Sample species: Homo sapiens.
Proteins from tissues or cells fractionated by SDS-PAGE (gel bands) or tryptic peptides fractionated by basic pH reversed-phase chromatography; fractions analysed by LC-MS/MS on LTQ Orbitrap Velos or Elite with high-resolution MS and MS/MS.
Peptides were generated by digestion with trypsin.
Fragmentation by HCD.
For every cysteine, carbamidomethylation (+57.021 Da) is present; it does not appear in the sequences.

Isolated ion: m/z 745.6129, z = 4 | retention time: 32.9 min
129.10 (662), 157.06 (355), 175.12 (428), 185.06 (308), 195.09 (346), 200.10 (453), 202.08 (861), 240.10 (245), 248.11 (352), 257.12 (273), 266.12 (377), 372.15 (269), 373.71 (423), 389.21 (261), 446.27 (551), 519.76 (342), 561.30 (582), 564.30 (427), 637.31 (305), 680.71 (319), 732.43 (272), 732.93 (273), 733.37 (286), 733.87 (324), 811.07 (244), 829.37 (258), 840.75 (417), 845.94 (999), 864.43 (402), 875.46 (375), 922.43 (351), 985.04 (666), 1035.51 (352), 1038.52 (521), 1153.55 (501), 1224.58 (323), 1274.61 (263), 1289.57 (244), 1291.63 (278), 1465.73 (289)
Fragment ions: 175.12 (y1) | 446.27 (y4) | 561.30 (y5) | 373.71 (y7(2+)) | 875.46 (y8) | 1038.52 (y9) | 519.76 (y9(2+)) | 1153.55 (y10) | 1224.58 (y11) | 1465.73 (y14) | 733.37 (y14(2+)) | 845.94 (y16(2+)) | 564.30 (y16(3+)) | 202.08 (b2) | 1289.57 (b13) | 185.06 (b2-NH3) | 372.15 (b4-H2O) | 200.10 (int AQ) | 733.87 (y14(2+) M+1)
Putative peptide: SNSTAAQEDAKADPKGALADYEGKDVATR
Conf.: strong
Other possibilities: none found
PTMs: none | Chemical formula: C123H199N37O49 | Precursor error: +0.3 ppm | Matched intensity: 54% | Species: Homo sapiens | Measured neutral mass: 2978.422 Da | Stretches of unproven order: S1-N2, S3-D13, P14-K15, G16-L18, G23-K24, V26-T28